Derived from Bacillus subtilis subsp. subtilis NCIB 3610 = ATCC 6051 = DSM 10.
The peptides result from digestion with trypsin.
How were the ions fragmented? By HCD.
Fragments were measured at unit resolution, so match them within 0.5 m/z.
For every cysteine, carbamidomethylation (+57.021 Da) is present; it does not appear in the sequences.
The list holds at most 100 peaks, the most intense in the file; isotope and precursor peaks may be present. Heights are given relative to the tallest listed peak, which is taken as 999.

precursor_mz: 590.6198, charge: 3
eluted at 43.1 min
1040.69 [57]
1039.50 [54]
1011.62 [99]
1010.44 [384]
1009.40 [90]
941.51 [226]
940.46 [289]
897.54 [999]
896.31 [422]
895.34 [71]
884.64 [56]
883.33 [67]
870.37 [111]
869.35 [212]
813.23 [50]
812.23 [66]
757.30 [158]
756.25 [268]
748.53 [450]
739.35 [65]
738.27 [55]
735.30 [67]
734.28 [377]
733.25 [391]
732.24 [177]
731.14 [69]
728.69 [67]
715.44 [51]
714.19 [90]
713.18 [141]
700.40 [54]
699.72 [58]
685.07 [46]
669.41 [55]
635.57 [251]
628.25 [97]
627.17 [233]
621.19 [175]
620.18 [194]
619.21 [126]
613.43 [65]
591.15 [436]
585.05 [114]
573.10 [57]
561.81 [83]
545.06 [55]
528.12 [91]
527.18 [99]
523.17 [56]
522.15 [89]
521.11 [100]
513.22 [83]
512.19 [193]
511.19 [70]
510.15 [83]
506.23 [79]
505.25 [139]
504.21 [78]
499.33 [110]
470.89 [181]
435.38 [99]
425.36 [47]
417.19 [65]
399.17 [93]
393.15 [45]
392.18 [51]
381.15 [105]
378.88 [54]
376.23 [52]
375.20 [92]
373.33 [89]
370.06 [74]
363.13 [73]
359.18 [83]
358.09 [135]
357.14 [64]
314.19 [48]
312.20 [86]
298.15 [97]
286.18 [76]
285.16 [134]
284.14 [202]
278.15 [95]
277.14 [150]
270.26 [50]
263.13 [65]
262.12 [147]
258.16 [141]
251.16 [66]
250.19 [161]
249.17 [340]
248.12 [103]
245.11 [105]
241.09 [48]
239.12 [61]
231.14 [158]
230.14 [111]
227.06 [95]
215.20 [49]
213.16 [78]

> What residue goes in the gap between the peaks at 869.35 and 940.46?
The peaks are 71.11 apart, matching alanine (A) with residue mass 71.04.

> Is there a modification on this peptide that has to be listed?
No, none to report.

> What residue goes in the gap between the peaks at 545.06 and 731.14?
The observed gap, 186.08, agrees with the residue mass of tryptophan (W), 186.08.

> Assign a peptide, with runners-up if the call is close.
QGETEWVALEDSLHR
Est. probability: 0.98
Not ruled out: -

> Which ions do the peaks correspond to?
ion	m/z
y2	312.20
y4	512.19
y5	627.17
y6	756.25
y7	869.35
y7^2	435.38
y8	940.46
y8^2	470.89
y9	1039.50
y10^2	613.43
b5	545.06
b6	731.14
y6-H2O	738.27
b6-H2O	713.18
b8-H2O	883.33
y4 iso1	513.22
y5 iso1	628.25
y6 iso1	757.30
y7 iso1	870.37

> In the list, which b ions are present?
b5 and b6.

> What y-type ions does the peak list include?
y2, y4, y5, y6, y7, y8, y9 and y10.

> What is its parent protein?
Molybdopterin molybdenumtransferase (moeA, O31703), residues 23 to 37.

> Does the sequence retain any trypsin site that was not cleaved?
No missed cleavages.